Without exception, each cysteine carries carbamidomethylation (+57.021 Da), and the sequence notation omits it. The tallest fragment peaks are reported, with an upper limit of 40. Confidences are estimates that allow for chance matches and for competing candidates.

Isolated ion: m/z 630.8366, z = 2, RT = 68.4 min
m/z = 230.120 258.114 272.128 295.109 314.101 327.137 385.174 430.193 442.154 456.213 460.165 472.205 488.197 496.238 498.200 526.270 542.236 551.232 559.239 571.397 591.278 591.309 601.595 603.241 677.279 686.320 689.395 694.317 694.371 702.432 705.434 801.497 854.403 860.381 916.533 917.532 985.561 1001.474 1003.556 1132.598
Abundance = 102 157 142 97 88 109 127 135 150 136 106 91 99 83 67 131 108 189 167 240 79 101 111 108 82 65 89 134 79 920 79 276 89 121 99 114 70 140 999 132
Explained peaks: 1003.556 -> y9 | 702.432 -> y6 | 801.497 -> y7 | 571.397 -> y5 | 559.239 -> b6 | 442.154 -> b5-H2O | 1132.598 -> y10 | 860.381 -> b9 | 917.532 -> y8 isotope | 460.165 -> b5 | 916.533 -> y8 | 985.561 -> y9-H2O
Proposed peptides:
* GAESDVMGLLLR (prob. 0.99)
PTMs: none
Elemental formula: C53H93N15O18S
Calculated monoisotopic mass: 1259.6544 Da
Precursor error: +3.4 ppm
Matched intensity: 53%
Backbone bonds with an ion: 7 of 11
Stretches of unproven order: G1-A2, G8-L9, L10-R12

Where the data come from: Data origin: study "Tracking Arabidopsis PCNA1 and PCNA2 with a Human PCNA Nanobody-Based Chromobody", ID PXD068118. In terms of species, the sample is from Arabidopsis thaliana. The protease used was trypsin. What were the spectra measured on? timsTOF Pro 2.